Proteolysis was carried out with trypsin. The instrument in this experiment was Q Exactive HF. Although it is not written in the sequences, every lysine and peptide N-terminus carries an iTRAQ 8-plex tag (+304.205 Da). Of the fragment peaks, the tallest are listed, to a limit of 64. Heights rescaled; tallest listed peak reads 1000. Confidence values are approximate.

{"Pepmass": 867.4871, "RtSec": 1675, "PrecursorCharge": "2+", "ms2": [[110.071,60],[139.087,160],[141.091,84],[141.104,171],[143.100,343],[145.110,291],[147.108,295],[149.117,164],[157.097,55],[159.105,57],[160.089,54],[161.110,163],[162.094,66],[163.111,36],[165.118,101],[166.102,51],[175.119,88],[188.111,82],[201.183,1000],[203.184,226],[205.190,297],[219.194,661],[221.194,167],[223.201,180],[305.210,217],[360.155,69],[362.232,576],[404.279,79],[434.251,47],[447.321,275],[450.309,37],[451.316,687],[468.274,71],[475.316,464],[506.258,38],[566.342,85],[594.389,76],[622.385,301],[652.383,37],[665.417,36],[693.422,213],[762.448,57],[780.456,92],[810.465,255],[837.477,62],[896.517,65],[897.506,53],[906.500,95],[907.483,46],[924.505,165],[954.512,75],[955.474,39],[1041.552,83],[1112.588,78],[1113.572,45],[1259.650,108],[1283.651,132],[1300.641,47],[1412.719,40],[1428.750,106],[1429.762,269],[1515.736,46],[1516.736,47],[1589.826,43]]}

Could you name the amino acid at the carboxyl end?
Lysine, symbol K.

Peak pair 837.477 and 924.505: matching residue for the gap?
The gap comes to 87.028. The residue that fits is serine (S), residue mass 87.032.

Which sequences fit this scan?
* GIFASGSPFDK [99%]

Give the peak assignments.
451.316 [y(1) +K], 566.342 [y(2) +D], 810.465 [y(4) +PF], 897.506 [y(5) +S], 954.512 [y(6) +G], 1041.552 [y(7) +S], 1112.588 [y(8) +A], 1259.650 [y(9) +F], 362.232 [b(1) +G], 475.316 [b(2) +I], 622.385 [b(3) +F], 693.422 [b(4) +A], 780.456 [b(5) +S], 837.477 [b(6) +G], 924.505 [b(7) +S], 1283.651 [b(10) +PFD], 762.448 [b(5)-H2O], 906.500 [b(7)-H2O], 447.321 [a(2)], 594.389 [a(3)], 896.517 [a(7)], 360.155 [internal-PFD], 305.210 [cleaved tag]

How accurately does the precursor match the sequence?
Computed m/z 867.4877, giving -0.7 ppm error.

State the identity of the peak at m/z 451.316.
m/z 451.316, ion y(1), the last residue (K), charge 1+.